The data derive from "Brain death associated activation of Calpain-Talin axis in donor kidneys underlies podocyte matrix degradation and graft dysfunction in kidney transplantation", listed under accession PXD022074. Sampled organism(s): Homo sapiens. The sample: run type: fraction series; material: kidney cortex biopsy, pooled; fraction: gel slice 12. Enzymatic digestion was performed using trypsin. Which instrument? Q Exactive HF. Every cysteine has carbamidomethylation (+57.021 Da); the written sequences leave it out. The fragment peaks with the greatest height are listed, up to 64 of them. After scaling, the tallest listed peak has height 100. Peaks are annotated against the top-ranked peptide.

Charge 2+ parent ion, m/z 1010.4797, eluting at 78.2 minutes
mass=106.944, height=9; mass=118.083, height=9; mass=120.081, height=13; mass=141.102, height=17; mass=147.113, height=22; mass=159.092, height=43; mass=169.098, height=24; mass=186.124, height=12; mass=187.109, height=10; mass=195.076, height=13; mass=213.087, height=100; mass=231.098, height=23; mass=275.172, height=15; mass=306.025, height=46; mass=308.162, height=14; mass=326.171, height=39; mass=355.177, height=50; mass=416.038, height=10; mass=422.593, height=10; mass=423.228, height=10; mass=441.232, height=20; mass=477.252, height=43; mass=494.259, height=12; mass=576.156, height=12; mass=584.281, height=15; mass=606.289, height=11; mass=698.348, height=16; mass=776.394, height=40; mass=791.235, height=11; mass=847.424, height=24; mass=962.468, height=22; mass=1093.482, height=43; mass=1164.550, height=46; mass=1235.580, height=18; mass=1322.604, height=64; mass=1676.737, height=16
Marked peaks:
* 147.113 = y_1 +K
* 275.172 = y_2 +Q
* 477.252 = y_4 +AM
* 606.289 = y_5 +E
* 776.394 = y_7 +GL
* 847.424 = y_8 +A
* 962.468 = y_9 +D
* 1093.482 = y_10 +M
* 1164.550 = y_11 +A
* 1235.580 = y_12 +A
* 1322.604 = y_13 +S
* 231.098 = b_2 +[Acetyl]-TS
* 441.232 = b_4 +LP
* 698.348 = b_6 +AW
* 213.087 = b_2-H2O
* 326.171 = b_3-H2O
* 423.228 = b_4-H2O
* 494.259 = b_5-H2O
* 141.102 = internal PA-CO
* 169.098 = internal PA
* 355.177 = internal PAW
* 584.281 = internal PAWSAA
* 159.092 = W immonium
Call: [Acetyl]-TSLPAWSAAMDAGLEAMQK
How sure: likely
Also possible: nothing close
Observed mass: 2018.945 Da